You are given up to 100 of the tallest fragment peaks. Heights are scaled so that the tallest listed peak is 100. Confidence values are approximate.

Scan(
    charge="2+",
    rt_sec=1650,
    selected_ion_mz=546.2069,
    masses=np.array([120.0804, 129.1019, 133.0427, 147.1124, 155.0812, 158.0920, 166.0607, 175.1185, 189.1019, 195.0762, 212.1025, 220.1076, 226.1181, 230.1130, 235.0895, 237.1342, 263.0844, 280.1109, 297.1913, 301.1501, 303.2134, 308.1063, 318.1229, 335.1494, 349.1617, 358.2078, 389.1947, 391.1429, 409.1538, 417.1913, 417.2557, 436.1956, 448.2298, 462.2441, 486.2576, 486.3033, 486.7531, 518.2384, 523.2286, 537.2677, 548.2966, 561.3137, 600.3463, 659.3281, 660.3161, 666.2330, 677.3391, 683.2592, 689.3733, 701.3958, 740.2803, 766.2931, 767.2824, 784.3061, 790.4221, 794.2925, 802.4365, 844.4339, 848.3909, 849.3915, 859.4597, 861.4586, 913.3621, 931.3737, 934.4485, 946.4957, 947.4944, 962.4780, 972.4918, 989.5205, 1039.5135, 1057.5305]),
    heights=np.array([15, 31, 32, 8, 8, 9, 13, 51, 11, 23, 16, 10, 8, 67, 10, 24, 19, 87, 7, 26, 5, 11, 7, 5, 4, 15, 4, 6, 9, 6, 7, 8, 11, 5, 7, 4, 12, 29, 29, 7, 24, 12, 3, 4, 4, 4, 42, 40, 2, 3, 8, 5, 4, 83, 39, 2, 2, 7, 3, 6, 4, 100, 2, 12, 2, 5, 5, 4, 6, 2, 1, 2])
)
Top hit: C[Carbamidomethyl]FTC[Carbamidomethyl]STC[Carbamidomethyl]R, 0.99
Mods: carbamidomethylation on C1, carbamidomethylation on C4 and carbamidomethylation on C7
Molecular formula: C41H66N14O15S3
Theoretical neutral mass: 1090.3994 Da
Precursor mass error: -0.2 ppm
Bonds covered: 7 of 7
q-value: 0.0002
Neutral mass: 1090.399 Da
Ion assignments: 280.1109 (a(2)) | 784.3061 (y(6)) | 175.1185 (y(1)) | 683.2592 (y(5)) | 133.0427 (a(1)) | 523.2286 (y(4)) | 120.0804 (imm(F)) | 931.3737 (y(7)) | 308.1063 (b(2)) | 409.1538 (b(3)) | 158.0920 (y(1)-NH3) | 436.1956 (y(3)) | 318.1229 (y(2)-NH3) | 391.1429 (b(3)-H2O) | 766.2931 (y(6)-H2O) | 335.1494 (y(2)) | 666.2330 (y(5)-NH3) | 767.2824 (y(6)-NH3) | 913.3621 (y(7)-H2O)
Probably co-isolated: VHGPGIQSGTTNKPNK (3+, m/z 545.62): 147.1124 (y(1)) | 237.1342 (b(2)) | 358.2078 (y(3)) | 448.2298 (b(5)) | 486.3033 (y(4)) | 561.3137 (b(6)) | 600.3463 (y(5)) | 689.3733 (b(7)) | 701.3958 (y(6)) | 802.4365 (y(7)) | 859.4597 (y(8)) | 946.4957 (y(9))

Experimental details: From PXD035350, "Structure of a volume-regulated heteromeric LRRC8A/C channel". The study's record names Homo sapiens and Mus musculus. Protein digestion was performed with trypsin. Run on Orbitrap Exploris 480.